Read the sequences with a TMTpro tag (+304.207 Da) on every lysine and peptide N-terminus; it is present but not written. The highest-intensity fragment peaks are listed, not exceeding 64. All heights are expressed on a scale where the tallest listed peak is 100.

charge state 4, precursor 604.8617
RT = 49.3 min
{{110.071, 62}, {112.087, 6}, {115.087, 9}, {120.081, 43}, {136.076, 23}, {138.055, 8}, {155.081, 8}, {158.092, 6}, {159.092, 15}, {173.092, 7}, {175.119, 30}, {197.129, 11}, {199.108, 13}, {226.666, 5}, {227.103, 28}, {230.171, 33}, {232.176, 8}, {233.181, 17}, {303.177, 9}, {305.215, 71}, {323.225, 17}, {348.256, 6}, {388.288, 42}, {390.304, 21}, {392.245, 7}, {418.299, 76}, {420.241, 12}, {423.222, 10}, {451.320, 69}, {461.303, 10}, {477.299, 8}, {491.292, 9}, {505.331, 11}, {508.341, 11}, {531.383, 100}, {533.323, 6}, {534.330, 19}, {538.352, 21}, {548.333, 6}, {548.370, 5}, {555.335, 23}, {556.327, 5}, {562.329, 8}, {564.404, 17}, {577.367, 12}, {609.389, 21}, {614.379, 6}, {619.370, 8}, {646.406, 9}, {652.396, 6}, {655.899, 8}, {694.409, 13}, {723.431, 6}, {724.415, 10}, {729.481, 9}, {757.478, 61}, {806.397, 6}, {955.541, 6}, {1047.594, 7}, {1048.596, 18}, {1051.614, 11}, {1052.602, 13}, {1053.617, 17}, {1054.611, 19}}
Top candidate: IIPEITAM(+15.99)KADASK, high
Mods: oxidation on M8
Molecular formula: C89[13C]21H189N19[15N]6O31S
Monoisotopic mass: 2415.4229 Da
Precursor mass error: -2.1 ppm
Share of listed intensity explained: 39%
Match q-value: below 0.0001
Protein match: DNA topoisomerase 2-beta (TOP2B, Q02880)
Labelled peaks:
  451.320 y1
  538.352 y2
  609.389 y3
  724.415 y4
  614.379 y6^2+
  418.299 b1
  531.383 b2
  757.478 b4
  390.304 a1
  729.481 a4
  619.370 int(KAD)
  305.215 whole tag

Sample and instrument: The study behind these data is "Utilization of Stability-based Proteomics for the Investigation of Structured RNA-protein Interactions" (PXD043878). The sample material stems from Homo sapiens. Conditions of this sample: strain: LNCaP; material: nuclear lysate. Enzyme: trypsin. The measurements used Orbitrap Exploris 480 as the mass spectrometer and HCD for fragmentation.